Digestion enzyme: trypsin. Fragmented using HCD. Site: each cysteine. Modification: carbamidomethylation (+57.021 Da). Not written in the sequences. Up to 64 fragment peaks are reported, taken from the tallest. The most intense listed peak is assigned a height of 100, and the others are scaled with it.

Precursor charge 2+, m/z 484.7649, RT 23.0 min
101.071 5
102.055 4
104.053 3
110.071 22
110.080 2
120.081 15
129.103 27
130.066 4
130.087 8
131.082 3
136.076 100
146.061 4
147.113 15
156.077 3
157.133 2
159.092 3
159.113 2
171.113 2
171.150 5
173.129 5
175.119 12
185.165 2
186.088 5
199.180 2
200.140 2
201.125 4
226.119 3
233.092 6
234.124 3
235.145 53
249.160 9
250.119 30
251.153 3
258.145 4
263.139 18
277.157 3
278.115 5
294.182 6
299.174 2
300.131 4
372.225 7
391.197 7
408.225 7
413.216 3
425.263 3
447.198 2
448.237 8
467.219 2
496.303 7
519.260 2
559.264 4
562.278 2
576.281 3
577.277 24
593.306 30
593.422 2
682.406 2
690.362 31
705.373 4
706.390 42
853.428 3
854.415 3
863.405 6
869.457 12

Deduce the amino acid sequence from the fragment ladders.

The 2+ precursor ion, m/z 484.7649, has neutral mass 967.515 Da.

y ladder, starting at 19.018 for water plus a proton, read from the C-terminus:
y1 147.113: +128.095 = K
y2 294.182: +147.069 = F
y3 408.225: +114.043 = N
y5 593.306: +185.081 = a gap (could be A + N, or G + Q, in either order)
y6 706.390: +113.084 = L/I
y7 869.457: +163.067 = Y
Delta mass, final y ion to intact peptide (MH+): 99.07 = V

Combined: VYL(185.081 Da)NFK. These steps give only the mass of each gap. I and L are not distinguished.

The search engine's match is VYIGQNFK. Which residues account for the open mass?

The gap of 185.081 is GQ, calculated 185.080.
The peptide's calculated mass is 967.513 Da.

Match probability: 99%
Matched peaks:
immonium Y	136.076
a2	235.145
y6	706.390
y5	593.306
y1-H2O	129.103
b2	263.139
immonium F	120.081
y1	147.113
y7	869.457
y1-NH3	130.087
y3	408.225
y3-NH3	391.197
y2	294.182
immonium Q	101.071
GQ internal	186.088
GQN internal	300.131
y5-NH3	576.281
IGQN internal	413.216
y2-NH3	277.157
GQNF internal	447.198
IGQ internal	299.174
IG internal	171.113
y4-NH3	519.260